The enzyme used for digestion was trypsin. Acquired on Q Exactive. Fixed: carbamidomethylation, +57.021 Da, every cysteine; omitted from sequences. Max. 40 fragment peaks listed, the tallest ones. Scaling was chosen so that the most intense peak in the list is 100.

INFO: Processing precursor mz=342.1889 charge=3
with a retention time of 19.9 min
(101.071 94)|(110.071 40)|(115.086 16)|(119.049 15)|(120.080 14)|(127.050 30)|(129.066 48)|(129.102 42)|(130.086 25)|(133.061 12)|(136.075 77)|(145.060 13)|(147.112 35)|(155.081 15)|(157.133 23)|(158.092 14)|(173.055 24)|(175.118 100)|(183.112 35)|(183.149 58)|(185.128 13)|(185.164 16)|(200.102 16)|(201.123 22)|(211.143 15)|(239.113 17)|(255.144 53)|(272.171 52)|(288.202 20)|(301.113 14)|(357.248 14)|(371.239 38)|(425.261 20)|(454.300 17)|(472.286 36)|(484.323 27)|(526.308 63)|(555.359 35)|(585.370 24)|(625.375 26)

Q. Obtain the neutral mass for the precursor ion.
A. 1023.545 Da, where the mass equals 3 times (m/z − 1.00728).

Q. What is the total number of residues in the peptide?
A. Length: 9 residues.

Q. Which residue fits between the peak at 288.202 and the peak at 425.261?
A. Taking the difference yields 137.059, in agreement with histidine (H), residue mass 137.059.

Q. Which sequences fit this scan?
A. VGDQVTHIR (confident)

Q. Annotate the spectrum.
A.
175.118 y1
288.202 y2
425.261 y3
526.308 y4
625.375 y5
158.092 y1-NH3
255.144 y4-NH3++
129.102 a2
301.113 int. GDQ
101.071 imm(Q)
110.071 imm(H)

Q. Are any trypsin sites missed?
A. None present.

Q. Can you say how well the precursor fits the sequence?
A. Calculated m/z 342.1893 implies an error of -1.2 ppm.

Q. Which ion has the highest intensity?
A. Peak m/z 175.118 -> y1: the last residue (R), charge 1+.